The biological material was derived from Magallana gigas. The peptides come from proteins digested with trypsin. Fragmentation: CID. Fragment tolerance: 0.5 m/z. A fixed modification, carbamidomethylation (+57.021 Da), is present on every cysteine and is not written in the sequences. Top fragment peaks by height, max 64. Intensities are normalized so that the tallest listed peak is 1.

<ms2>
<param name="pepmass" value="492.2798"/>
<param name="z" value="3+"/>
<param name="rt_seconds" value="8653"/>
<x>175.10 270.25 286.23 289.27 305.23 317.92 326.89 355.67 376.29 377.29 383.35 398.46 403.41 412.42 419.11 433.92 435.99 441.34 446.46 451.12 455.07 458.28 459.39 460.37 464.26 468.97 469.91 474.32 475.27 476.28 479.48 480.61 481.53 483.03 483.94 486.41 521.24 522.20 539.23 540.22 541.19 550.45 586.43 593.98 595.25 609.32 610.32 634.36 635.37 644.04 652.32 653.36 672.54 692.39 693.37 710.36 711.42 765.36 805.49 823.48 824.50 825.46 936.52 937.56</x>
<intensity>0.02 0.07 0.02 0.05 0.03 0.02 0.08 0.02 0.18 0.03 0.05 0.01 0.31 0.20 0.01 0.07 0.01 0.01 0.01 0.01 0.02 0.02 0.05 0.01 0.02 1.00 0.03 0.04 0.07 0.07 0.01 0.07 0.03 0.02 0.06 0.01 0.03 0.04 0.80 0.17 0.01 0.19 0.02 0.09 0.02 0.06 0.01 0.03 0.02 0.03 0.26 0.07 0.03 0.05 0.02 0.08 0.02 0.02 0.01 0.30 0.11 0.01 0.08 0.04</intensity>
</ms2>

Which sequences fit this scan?
LGDPILTLLYSNR, probability 99%

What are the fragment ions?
{"270.25": "y4++", "289.27": "y2+", "305.23": "b6++", "326.89": "y5++", "376.29": "y3+", "377.29": "y3+ iso1", "403.41": "b8-H2O++", "412.42": "b8++", "433.92": "y7++", "468.97": "b9++", "521.24": "y4-H2O+", "522.20": "y4-NH3+", "539.23": "y4+", "540.22": "y4+ iso1", "550.45": "b10++", "593.98": "b11++", "595.25": "y10++", "609.32": "b6+", "610.32": "b6+ iso1", "634.36": "y5-H2O+", "652.32": "y5+", "653.36": "y5+ iso1", "692.39": "b7-H2O+", "693.37": "b7-H2O+ iso1", "710.36": "b7+", "711.42": "b7+ iso1", "765.36": "y6+", "823.48": "b8+", "824.50": "b8+ iso1", "936.52": "b9+", "937.56": "b9+ iso1"}

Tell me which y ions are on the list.
y2, y3, y4, y5, y6, y7 and y10.

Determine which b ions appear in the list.
b6, b7, b8, b9, b10 and b11.

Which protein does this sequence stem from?
DZIP3-like HEPN domain-containing protein (A0A8W8JUB0), residues 323 to 335; number of other genes with the same peptide: 2.